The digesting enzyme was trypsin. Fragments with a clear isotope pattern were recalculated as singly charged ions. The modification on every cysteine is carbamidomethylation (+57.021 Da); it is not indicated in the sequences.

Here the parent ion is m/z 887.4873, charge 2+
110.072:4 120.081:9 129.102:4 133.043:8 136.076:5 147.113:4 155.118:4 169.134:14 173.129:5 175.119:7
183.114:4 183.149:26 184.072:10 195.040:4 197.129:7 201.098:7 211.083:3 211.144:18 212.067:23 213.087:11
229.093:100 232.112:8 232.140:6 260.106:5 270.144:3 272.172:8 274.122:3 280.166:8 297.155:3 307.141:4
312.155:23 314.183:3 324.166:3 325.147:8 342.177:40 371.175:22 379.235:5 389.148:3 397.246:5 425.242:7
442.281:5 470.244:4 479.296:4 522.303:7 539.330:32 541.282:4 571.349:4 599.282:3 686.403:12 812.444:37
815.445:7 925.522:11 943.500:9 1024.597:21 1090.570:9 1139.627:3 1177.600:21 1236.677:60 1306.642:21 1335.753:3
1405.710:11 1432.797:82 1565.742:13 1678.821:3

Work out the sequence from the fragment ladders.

The precursor is at m/z 887.4873, its charge is 2+, and its neutral mass is 1772.960 Da.

For the y series, read from the C-terminus and start from water plus a proton (19.018):
y1 175.119: +156.101 = R
y2 272.172: +97.053 = P
y ion 812.444: +540.272 = a stretch that the mass alone does not identify
y ion 925.522: +113.078 = L/I
y ion 1024.597: +99.075 = V
y ion 1139.627: +115.030 = D
y ion 1236.677: +97.050 = P
y ion 1335.753: +99.076 = V
y ion 1432.797: +97.044 = P
MH+ exceeds the last y ion by 341.17, corresponding to a stretch that the mass alone does not identify

The b ions, taken from the N-terminus, build up from a proton (1.007):
b2 229.093: +228.086 = tentatively M + P, or N + N, order unknown
b3 342.177: +113.084 = L/I

Putting the steps together: (228.086 Da)LPVPDVL(540.272 Da)PR. This is not a full sequence. Each L may be isoleucine.

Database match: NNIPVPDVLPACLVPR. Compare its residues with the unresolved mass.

Gap 228.086 -> NN (228.086)
Gap 540.272 -> PAC(cam)LV (540.273)
Calculated mass 1772.961 Da; observed 1772.960 Da.

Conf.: secure
What each peak is: 133.043 [imm. C(cam)], 169.134 [internal PV-CO], 175.119 [y1], 183.149 [internal IP-CO], 197.129 [internal PV], 201.098 [a2], 211.083 [b2-H2O], 211.144 [internal IP], 212.067 [b2-NH3], 213.087 [internal PD], 229.093 [b2], 272.172 [y2], 274.122 [internal CL], 312.155 [internal VPD], 314.183 [a3], 324.166 [b3-H2O], 325.147 [b3-NH3], 342.177 [b3], 425.242 [internal PDVL], 470.244 [internal CLVP], 541.282 [internal PACLV], 812.444 [y7], 925.522 [y8], 1024.597 [y9], 1139.627 [y10], 1236.677 [y11], 1335.753 [y12], 1432.797 [y13]